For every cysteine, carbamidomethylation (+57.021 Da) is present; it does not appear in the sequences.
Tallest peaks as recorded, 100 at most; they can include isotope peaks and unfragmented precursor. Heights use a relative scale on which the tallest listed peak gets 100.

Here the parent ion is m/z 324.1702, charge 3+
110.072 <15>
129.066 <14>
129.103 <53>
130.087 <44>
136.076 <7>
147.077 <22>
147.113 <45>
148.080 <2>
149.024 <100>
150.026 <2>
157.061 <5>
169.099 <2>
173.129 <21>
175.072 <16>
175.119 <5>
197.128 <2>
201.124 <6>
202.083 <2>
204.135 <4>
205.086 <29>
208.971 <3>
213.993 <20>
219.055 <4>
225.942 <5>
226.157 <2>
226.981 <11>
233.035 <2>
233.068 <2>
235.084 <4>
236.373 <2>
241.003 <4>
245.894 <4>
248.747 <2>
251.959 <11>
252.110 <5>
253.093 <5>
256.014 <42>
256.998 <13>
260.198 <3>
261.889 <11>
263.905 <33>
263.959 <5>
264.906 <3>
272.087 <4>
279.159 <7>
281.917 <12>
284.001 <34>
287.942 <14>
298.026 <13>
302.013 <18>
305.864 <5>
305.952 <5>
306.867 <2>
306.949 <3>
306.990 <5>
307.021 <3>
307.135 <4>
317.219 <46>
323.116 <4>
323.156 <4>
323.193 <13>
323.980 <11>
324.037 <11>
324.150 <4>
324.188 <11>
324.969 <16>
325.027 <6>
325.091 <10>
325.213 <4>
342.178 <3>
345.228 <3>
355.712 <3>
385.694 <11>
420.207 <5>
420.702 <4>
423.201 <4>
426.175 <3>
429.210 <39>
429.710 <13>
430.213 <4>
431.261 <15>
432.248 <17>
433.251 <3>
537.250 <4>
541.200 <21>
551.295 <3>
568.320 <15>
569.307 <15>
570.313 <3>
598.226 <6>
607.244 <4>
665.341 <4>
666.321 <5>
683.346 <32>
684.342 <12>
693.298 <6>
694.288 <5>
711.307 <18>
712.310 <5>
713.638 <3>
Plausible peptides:
* ISSNHN(deam)GLK: 95%
Mods: deamidation on N6; Molecular formula: C40H67N13O15; Backbone bonds with an ion: 8 of 8; Organism: Homo sapiens
Explained peaks: 129.10 [y1-H2O], 317.22 [y3], 147.11 [y1], 130.09 [y1-NH3], 429.21 [y8 2+], 683.35 [y6], 173.13 [a2], 711.31 [b7], 432.25 [y4], 569.31 [y5], 110.07 [imm(H)], 429.71 [y8 2+ isotope], 385.69 [y7 2+], 693.30 [b7-H2O], 201.12 [b2], 712.31 [b7 isotope], 666.32 [y6-NH3], 694.29 [b7-NH3], 420.21 [y8-H2O 2+], 430.21 [y8 2+ 2nd isotope], 423.20 [internal-HN(deam)GL], 433.25 [y4 isotope], 426.18 [internal-SSNH], 570.31 [y5 isotope], 342.18 [y6 2+], 260.20 [y2]

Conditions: The analysed material came from Homo sapiens. Fragmented using HCD.